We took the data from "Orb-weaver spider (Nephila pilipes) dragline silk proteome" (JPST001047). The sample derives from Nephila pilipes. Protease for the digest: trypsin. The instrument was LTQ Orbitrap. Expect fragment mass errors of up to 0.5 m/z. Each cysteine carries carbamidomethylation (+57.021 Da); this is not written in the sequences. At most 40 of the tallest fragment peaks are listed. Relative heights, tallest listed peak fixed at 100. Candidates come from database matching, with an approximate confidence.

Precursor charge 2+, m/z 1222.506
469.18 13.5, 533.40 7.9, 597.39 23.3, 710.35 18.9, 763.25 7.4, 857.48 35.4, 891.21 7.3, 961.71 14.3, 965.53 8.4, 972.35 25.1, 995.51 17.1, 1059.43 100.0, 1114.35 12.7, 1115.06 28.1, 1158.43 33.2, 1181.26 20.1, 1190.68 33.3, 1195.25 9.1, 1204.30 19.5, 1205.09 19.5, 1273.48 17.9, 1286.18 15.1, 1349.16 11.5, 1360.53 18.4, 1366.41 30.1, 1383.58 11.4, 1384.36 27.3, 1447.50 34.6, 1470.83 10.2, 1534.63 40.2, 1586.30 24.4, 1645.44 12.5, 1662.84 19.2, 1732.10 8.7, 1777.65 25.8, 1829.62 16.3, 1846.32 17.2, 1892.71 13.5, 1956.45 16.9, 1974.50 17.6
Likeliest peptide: TNGFMDDQSSSDVSDFLQFM[+15.9949]R selected as M+1 (confidence 0.70); or TN[+0.9840]GFMDDQSSSDVSDFLQFM[+15.9949]R (confidence 0.15)
Observed mass: 2442.997 Da (M+1 peak)
Fragment ions (first sequence): y8 at 1059.43; y13 at 1534.63; y6 at 857.48; y12 at 1447.50; y9 at 1158.43; b13-H2O at 1366.41; b13 at 1384.36; y15 at 1777.65; y7 at 972.35; b15 at 1586.30; y4 at 597.39; y14 at 1662.84; y5 at 710.35; y11 at 1360.53; y10 at 1273.48; b18 at 1974.50; b17-NH3 at 1829.62; y16 at 1892.71; y3 at 469.18; y19++ at 1114.35; b5-H2O at 533.40; b7-H2O at 763.25; b8-H2O at 891.21